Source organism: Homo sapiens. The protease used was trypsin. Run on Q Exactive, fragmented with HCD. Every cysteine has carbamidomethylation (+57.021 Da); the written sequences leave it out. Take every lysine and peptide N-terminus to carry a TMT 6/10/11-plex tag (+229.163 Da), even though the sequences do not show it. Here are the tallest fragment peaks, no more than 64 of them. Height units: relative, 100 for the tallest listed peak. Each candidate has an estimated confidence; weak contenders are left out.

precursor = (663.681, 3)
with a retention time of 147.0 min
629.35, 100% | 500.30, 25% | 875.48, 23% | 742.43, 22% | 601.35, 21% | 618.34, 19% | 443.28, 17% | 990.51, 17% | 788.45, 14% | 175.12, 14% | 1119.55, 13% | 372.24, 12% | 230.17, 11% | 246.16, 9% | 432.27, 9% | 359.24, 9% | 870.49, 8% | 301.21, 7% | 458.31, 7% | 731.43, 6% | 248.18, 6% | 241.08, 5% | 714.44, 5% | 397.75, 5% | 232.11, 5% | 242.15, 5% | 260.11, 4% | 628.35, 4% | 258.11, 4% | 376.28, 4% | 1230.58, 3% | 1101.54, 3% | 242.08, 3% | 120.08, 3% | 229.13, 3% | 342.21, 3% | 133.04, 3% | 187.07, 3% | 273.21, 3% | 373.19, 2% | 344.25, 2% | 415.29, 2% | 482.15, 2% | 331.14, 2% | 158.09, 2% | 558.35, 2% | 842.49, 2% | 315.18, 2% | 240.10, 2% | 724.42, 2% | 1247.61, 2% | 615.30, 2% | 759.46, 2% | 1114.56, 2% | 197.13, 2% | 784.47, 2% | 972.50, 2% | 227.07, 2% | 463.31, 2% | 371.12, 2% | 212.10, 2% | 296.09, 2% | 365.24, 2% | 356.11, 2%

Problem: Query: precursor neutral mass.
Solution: Evaluating 3 × (m/z − 1.00728) gives 1988.021 Da.

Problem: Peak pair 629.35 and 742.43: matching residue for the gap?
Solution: The step is 113.08; leucine or isoleucine (L/I) has residue mass 113.08 and matches it.

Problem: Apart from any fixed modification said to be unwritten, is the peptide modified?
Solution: None to report.

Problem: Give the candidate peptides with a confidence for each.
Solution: AAAGELQEDSGLCVLAR
Conf.: 99%

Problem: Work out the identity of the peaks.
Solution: 133.04: imm(C(cam)); 158.09: y1-NH3+; 175.12: y1+; 187.07: internal GE; 229.13: y2-NH3+; 230.17: tag ion; 232.11: internal CV-CO; 240.10: internal QE-H2O; 242.15: internal LQ; 246.16: y2+; 258.11: internal QE; 260.11: internal CV; 273.21: a1+; 301.21: b1+; 331.14: internal GLC; 342.21: y3-NH3+; 344.25: a2+; 359.24: y3+; 372.24: b2+; 373.19: internal LCV; 415.29: a3+; 443.28: b3+; 458.31: y4+; 500.30: b4+; 601.35: a5+; 615.30: y11-H2O++; 618.34: y5+; 629.35: b5+; 714.44: a6+; 724.42: b6-H2O+; 731.43: y6+; 742.43: b6+; 788.45: y7+; 842.49: a7+; 870.49: b7+; 875.48: y8+; 972.50: y9-H2O+; 990.51: y9+; 1101.54: y10-H2O+; 1114.56: b9+; 1119.55: y10+; 1230.58: y11-NH3+; 1247.61: y11+

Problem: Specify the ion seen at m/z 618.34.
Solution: The peak at m/z 618.34 is assigned to y5+, which represents the last 5 residues (CVLAR), charge 1+.

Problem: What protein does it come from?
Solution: EF-hand domain-containing protein D2 (EFHD2, Q96C19), residues 160 to 176.

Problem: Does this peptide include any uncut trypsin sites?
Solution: It has none.

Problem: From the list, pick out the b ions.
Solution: b1, b2, b3, b4, b5, b6, b7 and b9.